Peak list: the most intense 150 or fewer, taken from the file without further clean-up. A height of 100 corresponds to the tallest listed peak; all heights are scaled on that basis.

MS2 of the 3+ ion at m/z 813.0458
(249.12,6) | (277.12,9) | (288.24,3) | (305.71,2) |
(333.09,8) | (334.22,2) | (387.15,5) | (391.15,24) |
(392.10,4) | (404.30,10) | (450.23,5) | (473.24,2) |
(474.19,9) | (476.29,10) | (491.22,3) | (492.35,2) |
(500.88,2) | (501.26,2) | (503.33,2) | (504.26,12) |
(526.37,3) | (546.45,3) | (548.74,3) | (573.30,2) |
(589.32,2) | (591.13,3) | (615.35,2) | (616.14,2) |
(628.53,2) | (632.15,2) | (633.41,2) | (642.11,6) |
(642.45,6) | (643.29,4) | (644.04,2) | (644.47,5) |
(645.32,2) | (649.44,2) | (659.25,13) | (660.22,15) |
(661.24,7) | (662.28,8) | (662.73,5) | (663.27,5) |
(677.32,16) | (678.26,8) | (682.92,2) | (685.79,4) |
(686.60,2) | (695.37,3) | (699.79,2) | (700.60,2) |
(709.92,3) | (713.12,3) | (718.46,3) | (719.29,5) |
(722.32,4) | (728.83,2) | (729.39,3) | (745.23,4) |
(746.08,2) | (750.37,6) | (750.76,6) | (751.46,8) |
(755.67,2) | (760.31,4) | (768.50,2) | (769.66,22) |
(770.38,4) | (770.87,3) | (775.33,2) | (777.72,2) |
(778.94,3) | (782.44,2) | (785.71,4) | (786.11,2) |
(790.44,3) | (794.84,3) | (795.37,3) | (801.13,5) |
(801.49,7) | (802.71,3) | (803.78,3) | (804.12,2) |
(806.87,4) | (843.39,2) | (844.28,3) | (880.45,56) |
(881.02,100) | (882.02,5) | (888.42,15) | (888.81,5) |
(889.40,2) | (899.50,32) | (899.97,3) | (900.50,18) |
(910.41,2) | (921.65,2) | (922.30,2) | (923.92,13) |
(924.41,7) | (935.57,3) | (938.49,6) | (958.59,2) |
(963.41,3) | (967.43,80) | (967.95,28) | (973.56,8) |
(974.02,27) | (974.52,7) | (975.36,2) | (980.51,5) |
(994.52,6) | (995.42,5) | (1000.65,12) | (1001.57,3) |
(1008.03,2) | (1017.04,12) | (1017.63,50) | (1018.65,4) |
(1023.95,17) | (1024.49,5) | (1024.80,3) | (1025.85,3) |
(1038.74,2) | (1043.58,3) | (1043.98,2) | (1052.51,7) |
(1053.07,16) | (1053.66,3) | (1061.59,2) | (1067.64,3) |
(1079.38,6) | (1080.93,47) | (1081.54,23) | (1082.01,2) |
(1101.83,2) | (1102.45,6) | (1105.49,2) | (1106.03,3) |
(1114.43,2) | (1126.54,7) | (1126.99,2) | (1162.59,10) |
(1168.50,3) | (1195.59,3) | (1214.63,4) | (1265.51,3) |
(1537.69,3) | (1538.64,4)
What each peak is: 277.12 = b2, 391.15 = b3, 392.10 = b3 iso1, 476.29 = a4, 504.26 = b4, 649.44 = y5, 660.22 = b11²⁺, 662.28 = b6, 888.42 = y15²⁺, 923.92 = y16²⁺, 938.49 = b8, 967.43 = y17²⁺, 1023.95 = y18²⁺, 1067.64 = b9, 1080.93 = y19²⁺, 1162.59 = y20²⁺
Candidate: IYNISAYLEDHPGGEEVLM(ox)DR
How sure: 0.98
Elemental formula: C106H161N27O37S | Calculated monoisotopic mass: 2436.1267 Da | Bonds covered: 10 of 20 | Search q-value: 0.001 | Protein: Cytochrome b5 heme-binding domain-containing protein (AB1Y20_009798, A0AB34K5K5) | Residues: 38-58 | Organism: Prymnesium parvum | Residues whose order the peaks leave open: Y7-L8, D10-H11, P12-E16, V17-R21

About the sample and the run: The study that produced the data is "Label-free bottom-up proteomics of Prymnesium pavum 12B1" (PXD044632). The sample under study is from Prymnesium parvum. Sample details: strain: 12B1; material: lyophilized cell pellet; extract: tryptic peptides (urea/SDS lysate). Protein cleavage by trypsin. Fragmentation was carried out by CID, with Orbitrap Fusion as the instrument. Expect fragment mass errors of up to 0.5 m/z.